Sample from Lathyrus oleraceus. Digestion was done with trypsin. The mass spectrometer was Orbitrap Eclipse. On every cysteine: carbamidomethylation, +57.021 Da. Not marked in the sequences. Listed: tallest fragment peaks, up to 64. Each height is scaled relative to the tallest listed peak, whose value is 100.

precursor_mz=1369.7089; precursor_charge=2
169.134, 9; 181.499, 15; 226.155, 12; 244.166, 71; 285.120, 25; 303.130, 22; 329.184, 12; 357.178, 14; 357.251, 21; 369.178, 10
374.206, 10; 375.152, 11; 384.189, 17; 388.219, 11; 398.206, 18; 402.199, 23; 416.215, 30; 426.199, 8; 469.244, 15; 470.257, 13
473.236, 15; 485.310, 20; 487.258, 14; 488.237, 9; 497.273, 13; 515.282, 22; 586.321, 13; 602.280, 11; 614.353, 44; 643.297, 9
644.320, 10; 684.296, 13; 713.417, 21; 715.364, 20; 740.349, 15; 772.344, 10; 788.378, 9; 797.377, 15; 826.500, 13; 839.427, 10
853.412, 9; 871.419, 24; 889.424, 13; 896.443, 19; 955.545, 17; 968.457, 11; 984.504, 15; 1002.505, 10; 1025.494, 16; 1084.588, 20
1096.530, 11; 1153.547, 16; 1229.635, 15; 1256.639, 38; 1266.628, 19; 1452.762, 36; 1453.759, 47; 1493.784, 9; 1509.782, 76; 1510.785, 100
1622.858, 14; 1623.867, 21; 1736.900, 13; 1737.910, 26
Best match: VSGSAIASDTINLGPVGDEELVEQLPK, confident
Modified residues: none | Formula: C118H196N30O44 | Calculated mass: 2737.4022 Da | Cleavages seen: 18 of 26 | Protein: ARC6 IMS domain-containing protein (KIW84_060142, A0A9D4W021) | Protein positions: 640-666 | Organism: Pisum sativum | Residues whose order the peaks leave open: V1-A5, S8-D9, P15-V16, G17-D18, P26-K27
Peak labels:
226.155 y2-H2O
244.166 y2
303.130 internal SGSA
329.184 internal TIN
357.178 internal VEQ
357.251 y3
369.178 internal PVGD
374.206 a5
375.152 internal ASDT
384.189 b5-H2O
402.199 b5
470.257 internal LVEQ
485.310 y4
497.273 b6-H2O
515.282 b6
586.321 b7
614.353 y5
713.417 y6
788.378 b9
826.500 y7
871.419 b10-H2O
889.424 b10
955.545 y8
984.504 b11-H2O
1002.505 b11
1084.588 y9
1229.635 b13
1256.639 y11
1452.762 y13
1453.759 y13 iso1
1509.782 y14
1510.785 y14 iso1
1622.858 y15
1623.867 y15 iso1
1736.900 y16
1737.910 y16 iso1